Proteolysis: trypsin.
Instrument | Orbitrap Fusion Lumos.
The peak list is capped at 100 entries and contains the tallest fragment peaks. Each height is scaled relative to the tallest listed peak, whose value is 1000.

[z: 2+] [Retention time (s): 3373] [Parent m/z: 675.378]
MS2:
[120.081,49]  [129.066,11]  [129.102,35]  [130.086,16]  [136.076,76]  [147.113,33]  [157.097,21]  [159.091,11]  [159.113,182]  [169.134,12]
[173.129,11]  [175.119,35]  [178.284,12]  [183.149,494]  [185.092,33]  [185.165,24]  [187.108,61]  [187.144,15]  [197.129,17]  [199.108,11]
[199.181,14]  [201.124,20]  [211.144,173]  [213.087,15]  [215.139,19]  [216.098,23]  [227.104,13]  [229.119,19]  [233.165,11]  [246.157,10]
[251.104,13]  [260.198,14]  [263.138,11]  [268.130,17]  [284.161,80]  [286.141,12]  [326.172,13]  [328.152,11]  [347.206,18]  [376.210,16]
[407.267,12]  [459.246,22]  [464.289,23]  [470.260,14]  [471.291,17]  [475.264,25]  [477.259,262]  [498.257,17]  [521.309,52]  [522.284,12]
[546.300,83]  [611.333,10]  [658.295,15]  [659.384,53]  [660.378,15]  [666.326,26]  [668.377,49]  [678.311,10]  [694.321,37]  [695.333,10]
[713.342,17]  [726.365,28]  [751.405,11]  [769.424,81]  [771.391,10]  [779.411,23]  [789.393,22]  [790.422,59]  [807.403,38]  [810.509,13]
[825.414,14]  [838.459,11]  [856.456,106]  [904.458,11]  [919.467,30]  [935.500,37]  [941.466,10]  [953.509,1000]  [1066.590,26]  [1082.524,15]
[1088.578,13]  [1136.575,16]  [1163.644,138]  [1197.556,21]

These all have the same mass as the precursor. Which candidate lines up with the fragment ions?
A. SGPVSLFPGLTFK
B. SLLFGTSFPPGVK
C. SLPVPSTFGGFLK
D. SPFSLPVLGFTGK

The peptide is SLPVPSTFGGFLK (C). Matched b and y ions by option: 1 for A, 2 for B, 11 for C and 2 for D.

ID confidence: very high, 99%
Peak labels:
147.113	y_1
260.198	y_2
407.267	y_3
464.289	y_4
521.309	y_5
668.377	y_6
769.424	y_7
856.456	y_8
953.509	y_9
477.259	y_9++
201.124	b_2
129.102	y_1-H2O
130.086	y_1-NH3
376.210	y_7-H2O++
935.500	y_9-H2O
173.129	a_2
157.097	internal PS-CO
169.134	internal PV-CO
183.149	internal LP-CO
185.092	internal PS
197.129	internal PV
211.144	internal LP
268.130	internal PST-H2O
284.161	internal VPS
286.141	internal PST
120.081	Imm-F